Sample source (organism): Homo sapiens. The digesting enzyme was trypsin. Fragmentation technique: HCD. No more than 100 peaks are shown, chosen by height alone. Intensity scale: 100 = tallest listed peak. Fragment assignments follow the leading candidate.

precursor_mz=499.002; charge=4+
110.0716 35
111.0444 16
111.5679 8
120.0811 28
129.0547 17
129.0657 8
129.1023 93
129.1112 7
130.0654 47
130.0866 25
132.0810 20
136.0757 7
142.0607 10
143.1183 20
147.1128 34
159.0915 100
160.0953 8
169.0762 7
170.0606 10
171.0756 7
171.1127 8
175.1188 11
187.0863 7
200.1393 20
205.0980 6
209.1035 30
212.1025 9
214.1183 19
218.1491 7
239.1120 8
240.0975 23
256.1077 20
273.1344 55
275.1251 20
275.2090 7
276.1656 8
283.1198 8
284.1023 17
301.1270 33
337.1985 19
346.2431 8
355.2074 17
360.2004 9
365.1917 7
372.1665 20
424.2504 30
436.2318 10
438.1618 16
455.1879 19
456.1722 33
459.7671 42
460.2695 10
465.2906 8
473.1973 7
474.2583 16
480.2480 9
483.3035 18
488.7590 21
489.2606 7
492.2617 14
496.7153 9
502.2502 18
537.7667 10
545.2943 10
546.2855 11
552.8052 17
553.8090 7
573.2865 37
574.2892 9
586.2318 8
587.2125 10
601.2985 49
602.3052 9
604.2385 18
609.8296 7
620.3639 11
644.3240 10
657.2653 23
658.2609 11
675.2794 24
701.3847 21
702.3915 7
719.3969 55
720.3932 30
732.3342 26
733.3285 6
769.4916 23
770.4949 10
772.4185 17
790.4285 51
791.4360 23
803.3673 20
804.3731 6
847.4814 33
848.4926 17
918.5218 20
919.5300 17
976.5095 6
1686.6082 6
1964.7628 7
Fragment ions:
* 147.1128 = y1 +K
* 275.2090 = y2 +K
* 346.2431 = y3 +A
* 483.3035 = y4 +H
* 620.3639 = y5 +H
* 847.4814 = y8 +GGL
* 424.2504 = y8^2
* 918.5218 = y9 +A
* 459.7671 = y9^2
* 552.8052 = y10^2 +W
* 609.8296 = y11^2 +N
* 473.1973 = b4
* 604.2385 = b5 +M
* 675.2794 = b6 +A
* 129.1023 = y1-H2O
* 130.0866 = y1-NH3
* 465.2906 = y4-H2O
* 239.1120 = b2-H2O
* 240.0975 = b2-NH3
* 455.1879 = b4-H2O
* 456.1722 = b4-NH3
* 586.2318 = b5-H2O
* 587.2125 = b5-NH3
* 657.2653 = b6-H2O
* 337.1985 = int HAK
* 365.1917 = int GGLH
* 372.1665 = int NWA
* 474.2583 = int HHAK
* 110.0716 = immonium H
* 159.0915 = immonium W
* 160.0953 = immonium W 13C
* 460.2695 = y9^2 13C
* 919.5300 = y9 13C
Suggested sequence: QQTDMAVNWAGGLHHAKK via the M+1 peak [90%]
Mods: none; Molecular formula: C86H134N28O25S; Calculated mass: 1990.9796 Da; Intensity explained: 41%; Backbone bonds with an ion: 12 of 17; Source protein: Histone deacetylase 2 (HDAC2, Q92769); Precursor neutral mass: 1991.979 Da (M+1 peak); Residues whose order the peaks leave open: Q1-D4, G11-L13